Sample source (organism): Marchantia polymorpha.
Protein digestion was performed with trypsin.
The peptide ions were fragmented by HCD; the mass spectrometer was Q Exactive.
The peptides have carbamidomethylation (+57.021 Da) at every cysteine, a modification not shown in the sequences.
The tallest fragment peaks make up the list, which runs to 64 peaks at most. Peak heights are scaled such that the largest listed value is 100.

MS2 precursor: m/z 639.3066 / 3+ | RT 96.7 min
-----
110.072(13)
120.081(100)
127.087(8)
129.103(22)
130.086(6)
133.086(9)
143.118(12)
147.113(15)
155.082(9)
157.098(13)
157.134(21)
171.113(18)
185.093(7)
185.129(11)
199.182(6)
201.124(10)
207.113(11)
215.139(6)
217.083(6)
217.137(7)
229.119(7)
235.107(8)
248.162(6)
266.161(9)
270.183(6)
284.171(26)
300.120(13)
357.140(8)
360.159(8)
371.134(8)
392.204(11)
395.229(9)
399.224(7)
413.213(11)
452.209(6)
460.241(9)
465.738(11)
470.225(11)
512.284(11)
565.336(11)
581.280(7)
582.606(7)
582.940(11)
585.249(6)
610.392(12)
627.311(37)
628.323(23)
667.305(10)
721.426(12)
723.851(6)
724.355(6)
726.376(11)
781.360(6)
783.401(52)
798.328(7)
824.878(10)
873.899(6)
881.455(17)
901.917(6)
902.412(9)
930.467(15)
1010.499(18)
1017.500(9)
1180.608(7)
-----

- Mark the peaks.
  110.072 → imm H
120.081 → imm F
127.087 → int(GP-CO)
129.103 → y1-H2O+
130.086 → y1-NH3+
143.118 → a2+
147.113 → y1+
155.082 → int(GP)
157.098 → int(GV)
171.113 → b2+
185.093 → int(PS)
201.124 → int(DL-CO)
207.113 → y3++
229.119 → int(DL)
235.107 → int(SF)
266.161 → y2-H2O+
284.171 → y2+
300.120 → int(PSD)
357.140 → int(GPSD)
392.204 → y7++
413.213 → y3+
465.738 → y8++
470.225 → b5+
512.284 → y4+
581.280 → y11++
582.606 → y17+++
582.940 → y17+++ isotope
585.249 → int(PSDLGD)
627.311 → y5+
667.305 → y13++
723.851 → y14++
724.355 → y14++ isotope
726.376 → y6+
781.360 → y15++
783.401 → y7+
824.878 → y16++
901.917 → y18++
902.412 → y18++ isotope
930.467 → y8+
1017.500 → y9+

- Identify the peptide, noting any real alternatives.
  LGPSDLGDGSSFGVDVEHK
P(correct): 99%
Next best: none